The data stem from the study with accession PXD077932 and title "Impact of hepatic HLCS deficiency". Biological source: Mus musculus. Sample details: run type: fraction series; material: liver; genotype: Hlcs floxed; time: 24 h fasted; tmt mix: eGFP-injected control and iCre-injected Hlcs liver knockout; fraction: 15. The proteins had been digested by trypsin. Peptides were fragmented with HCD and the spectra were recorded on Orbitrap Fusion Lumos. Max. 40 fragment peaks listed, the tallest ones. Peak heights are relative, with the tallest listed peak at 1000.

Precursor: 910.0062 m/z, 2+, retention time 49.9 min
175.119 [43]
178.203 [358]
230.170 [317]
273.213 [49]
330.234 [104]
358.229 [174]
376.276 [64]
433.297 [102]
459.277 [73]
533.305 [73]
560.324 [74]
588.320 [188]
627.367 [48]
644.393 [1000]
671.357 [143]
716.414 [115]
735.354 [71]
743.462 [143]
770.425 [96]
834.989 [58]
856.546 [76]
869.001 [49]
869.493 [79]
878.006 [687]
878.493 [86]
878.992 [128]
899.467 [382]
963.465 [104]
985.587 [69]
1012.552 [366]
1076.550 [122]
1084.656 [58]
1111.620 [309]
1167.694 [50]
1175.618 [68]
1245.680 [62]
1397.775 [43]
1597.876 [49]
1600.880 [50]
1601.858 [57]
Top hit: [+229.1629]-QTEM[+15.9949]VELVPNGK[+229.1629] (0.99)
Modifications: a TMT 6/10/11-plex tag on the N-terminus, oxidation on M4 and a TMT 6/10/11-plex tag on K12
Formula: C73[13C]8H137N17[15N]2O25S
Error: +0.9 ppm
Bond coverage: 10 of 11
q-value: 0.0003
Protein: Sodium-coupled neutral amino acid transporter 3 (Slc38a3, Q9DCP2)
Position in protein: 6-17
Species: Mus musculus
Fragment annotation: 230.17 [tag ion], 330.23 [a1], 358.23 [b1], 376.28 [y1], 433.30 [y2], 459.28 [b2], 560.32 [a3], 588.32 [b3], 627.37 [y4-17], 644.39 [y4], 671.36 [b4-64], 735.35 [b4], 743.46 [y5], 770.43 [b5-64], 856.55 [y6], 878.01 [prec-64^2], 899.47 [b6-64], 963.47 [b6], 985.59 [y7], 1012.55 [b7-64], 1076.55 [b7], 1084.66 [y8], 1111.62 [b8-64], 1167.69 [y9-64], 1175.62 [b8], 1397.78 [y11-64]